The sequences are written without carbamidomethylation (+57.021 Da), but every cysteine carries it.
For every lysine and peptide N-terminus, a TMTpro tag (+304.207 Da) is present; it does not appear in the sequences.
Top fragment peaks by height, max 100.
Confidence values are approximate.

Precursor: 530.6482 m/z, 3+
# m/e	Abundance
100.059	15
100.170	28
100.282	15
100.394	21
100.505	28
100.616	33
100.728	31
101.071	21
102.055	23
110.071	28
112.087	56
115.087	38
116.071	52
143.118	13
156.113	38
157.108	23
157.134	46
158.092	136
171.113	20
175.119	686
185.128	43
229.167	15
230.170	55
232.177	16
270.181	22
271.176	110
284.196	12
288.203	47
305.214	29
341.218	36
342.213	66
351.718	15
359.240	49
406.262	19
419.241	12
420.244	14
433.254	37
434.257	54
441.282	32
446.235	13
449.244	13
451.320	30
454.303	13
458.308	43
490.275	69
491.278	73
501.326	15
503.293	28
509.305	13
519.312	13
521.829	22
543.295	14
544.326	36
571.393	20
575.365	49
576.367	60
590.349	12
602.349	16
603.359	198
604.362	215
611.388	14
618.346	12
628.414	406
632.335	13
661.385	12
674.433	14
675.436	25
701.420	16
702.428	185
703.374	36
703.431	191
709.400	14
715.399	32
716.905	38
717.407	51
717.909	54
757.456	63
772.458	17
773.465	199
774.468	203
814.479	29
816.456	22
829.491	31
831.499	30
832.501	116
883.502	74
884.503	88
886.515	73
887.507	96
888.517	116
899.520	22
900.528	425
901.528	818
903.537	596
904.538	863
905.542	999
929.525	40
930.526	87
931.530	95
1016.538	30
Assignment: LRAEIAEIQSR
How sure: 95%
Next best: none in contention
Modifications: only the fixed ones
Elemental formula: C62[13C]7H121N19[15N]2O21
Calculated mass: 1588.9221 Da
Precursor error: +0.4 ppm
Residues the ladder does not order: L1-R2, A3-E4, I8-S10
Identified fragments:
- 175.119: y1
- 628.414: b3-NH3
- 158.092: y1-NH3
- 757.456: b4-NH3
- 112.087: imm R-NH3
- 703.374: y6
- 544.326: b7 2+
- 1016.538: y9
- 305.214: tag ion
- 503.293: y4
- 102.055: imm E
- 157.108: y1-H2O
- 816.456: y7
- 101.071: imm Q
- 632.335: y5

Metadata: The sample analysed here came from Mus musculus. SDS lysis, PAC/SP3 Lys-C/trypsin digestion, TMTpro 16-plex labelling and pooling, Ti-IMAC phosphoenrichment, high-pH fractionation (46 proteome or 12 phospho fractions), Evosep One 60 SPD, Orbitrap Exploris 480 positive Top10 DDA with HCD. Experimental condition: material: hematopoietic progenitor cells; extract: total proteome; mixed genotypes: Csnk1a1 wild type, heterozygous floxed, haploinsufficient, E98V mutant; fraction: 28. The enzyme used for digestion was trypsin. Setup: Orbitrap Exploris 480, HCD.